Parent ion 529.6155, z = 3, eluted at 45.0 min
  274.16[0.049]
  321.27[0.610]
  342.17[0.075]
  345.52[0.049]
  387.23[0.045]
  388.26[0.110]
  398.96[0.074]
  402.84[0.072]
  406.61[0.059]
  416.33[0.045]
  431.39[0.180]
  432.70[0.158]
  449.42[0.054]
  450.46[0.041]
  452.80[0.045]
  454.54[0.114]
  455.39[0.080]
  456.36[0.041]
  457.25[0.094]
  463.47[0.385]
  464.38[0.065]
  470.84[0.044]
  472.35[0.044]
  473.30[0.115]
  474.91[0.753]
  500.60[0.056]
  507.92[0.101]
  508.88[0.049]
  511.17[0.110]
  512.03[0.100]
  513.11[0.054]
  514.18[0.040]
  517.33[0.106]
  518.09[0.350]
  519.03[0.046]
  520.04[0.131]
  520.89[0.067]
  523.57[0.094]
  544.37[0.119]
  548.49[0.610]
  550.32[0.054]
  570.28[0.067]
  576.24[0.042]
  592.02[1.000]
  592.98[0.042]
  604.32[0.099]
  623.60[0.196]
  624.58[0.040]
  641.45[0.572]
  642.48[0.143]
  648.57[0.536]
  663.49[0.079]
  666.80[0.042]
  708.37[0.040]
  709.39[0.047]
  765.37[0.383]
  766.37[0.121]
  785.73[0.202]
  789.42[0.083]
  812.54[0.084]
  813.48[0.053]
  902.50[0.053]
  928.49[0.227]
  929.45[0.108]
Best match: QYLSFSGYPAGLKR (confidence 99%)
Modifications: none
Formula: C74H111N19O20
Precursor mass error: -0.4 ppm
Explained intensity: 57%
Bonds covered: 10 of 13
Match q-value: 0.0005
Observed mass: 1585.825 Da
Order taken from the database: Q1-Y2, L12-R14
Explained peaks: 416.33: y3 +LKR, 473.30: y4 +G, 544.37: y5 +A, 641.45: y6 +P, 321.27: y6²⁺, 402.84: y7²⁺ +Y, 431.39: y8²⁺ +G, 474.91: y9²⁺ +S, 548.49: y10²⁺ +F, 592.02: y11²⁺ +S, 648.57: y12²⁺ +L, 432.70: y12³⁺, 274.16: b2-H2O, 387.23: b3-H2O, 388.26: b3-NH3, 708.37: b6-H2O, 709.39: b6-NH3, 928.49: b8-H2O, 642.48: y6 M+1, 929.45: b8-H2O M+1

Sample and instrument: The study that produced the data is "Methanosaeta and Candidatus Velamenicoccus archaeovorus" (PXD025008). Metaproteomics of a methanogenic limonene-degrading enrichment culture containing Methanosaeta and the Omnitrophica (OP3) epibiont Candidatus Velamenicoccus archaeovorus, to study its predatory metabolism. Two replicate cultures were split by differential centrifugation into three cell fractions (10kS cells, 100S aggregates, 100S cells), each separated by SDS-PAGE into 10 gel slices. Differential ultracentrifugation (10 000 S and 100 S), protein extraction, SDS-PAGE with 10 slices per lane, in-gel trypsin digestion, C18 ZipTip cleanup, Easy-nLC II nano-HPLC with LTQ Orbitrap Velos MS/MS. Sample conditions: run type: fraction series; organism: Methanosaeta and Candidatus Velamenicoccus archaeovorus (enrichment culture); material: cells; medium: methanogenic medium with limonene as carbon source; fraction: gel slice 10. Protein digestion was performed with trypsin. Instrument and fragmentation method: LTQ Orbitrap Velos, CID. MS2 resolution: low (0.5 m/z tolerance).